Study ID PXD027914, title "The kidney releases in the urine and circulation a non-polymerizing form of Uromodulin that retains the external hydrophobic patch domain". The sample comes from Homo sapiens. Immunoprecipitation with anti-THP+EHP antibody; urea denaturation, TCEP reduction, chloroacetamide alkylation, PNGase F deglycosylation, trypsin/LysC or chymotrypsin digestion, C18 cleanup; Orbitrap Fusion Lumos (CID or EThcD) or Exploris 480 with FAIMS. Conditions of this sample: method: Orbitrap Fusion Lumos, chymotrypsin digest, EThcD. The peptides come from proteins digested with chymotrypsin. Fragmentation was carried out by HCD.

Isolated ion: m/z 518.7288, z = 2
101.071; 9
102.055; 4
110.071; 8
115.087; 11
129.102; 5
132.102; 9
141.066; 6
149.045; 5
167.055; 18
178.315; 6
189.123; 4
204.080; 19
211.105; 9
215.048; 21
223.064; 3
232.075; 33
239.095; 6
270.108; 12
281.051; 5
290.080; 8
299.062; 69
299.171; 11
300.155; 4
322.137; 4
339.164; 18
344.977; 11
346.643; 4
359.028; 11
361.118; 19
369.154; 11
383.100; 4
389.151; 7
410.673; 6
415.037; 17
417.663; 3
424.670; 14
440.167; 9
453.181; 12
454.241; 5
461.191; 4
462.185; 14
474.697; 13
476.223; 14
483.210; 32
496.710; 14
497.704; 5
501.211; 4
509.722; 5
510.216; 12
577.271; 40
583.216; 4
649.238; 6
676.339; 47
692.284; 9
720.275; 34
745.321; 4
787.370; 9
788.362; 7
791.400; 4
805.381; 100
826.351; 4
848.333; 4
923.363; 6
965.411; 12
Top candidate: unassigned
Neutral mass: 1035.443 Da